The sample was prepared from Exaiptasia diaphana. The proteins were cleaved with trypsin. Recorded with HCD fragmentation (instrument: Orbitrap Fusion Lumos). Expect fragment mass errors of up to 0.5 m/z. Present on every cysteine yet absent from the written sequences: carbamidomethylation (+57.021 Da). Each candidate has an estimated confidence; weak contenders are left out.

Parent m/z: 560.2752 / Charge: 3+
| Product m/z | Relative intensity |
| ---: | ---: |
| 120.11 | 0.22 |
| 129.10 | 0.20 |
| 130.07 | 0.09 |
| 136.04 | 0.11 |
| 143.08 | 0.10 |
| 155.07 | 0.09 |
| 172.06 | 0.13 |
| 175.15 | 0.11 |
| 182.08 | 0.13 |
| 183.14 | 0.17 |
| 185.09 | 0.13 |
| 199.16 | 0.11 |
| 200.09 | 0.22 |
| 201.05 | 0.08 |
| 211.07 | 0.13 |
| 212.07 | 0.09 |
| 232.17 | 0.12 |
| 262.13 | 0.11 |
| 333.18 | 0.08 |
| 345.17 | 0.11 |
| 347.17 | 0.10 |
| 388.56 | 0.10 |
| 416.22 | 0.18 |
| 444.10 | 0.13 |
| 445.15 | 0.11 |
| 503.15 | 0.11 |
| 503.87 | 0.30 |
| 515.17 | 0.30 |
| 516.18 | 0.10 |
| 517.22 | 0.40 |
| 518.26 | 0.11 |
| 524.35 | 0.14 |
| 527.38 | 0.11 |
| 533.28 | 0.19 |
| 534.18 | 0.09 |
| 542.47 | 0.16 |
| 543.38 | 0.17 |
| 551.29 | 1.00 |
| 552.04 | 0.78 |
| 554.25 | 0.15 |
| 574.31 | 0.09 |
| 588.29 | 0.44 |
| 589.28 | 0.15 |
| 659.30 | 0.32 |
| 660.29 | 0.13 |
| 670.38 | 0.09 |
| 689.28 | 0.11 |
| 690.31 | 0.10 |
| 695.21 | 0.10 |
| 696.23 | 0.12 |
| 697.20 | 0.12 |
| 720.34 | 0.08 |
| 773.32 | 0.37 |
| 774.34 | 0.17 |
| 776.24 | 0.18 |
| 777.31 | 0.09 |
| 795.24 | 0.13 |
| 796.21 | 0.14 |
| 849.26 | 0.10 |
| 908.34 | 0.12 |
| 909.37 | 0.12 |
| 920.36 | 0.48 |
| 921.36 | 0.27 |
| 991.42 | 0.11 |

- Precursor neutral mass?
  1677.804 Da [(m/z − 1.00728) × 3].

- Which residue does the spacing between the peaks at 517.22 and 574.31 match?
  The match is glycine (G): gap 57.09, residue mass 57.02.

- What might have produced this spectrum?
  {"QQDM(ox)LSAISDGVKDR": "98%"}

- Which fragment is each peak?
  {"y1": 175.15, "y4": 517.22, "y5": 574.31, "y6": 689.28, "y10++": 524.35, "y7 or y14++": 776.24, "y4 isotope": 518.26}

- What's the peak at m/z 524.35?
  The signal at m/z 524.35 is annotated y10++: the last 10 residues (SAISDGVKDR), charge 2+.

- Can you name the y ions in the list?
  y1, y4, y5, y6 and y10.

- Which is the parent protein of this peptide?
  Uncharacterized protein (A0A913X7D0), residues 134 to 148.

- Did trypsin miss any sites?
  Missed cleavages: 1; C-terminal to K13.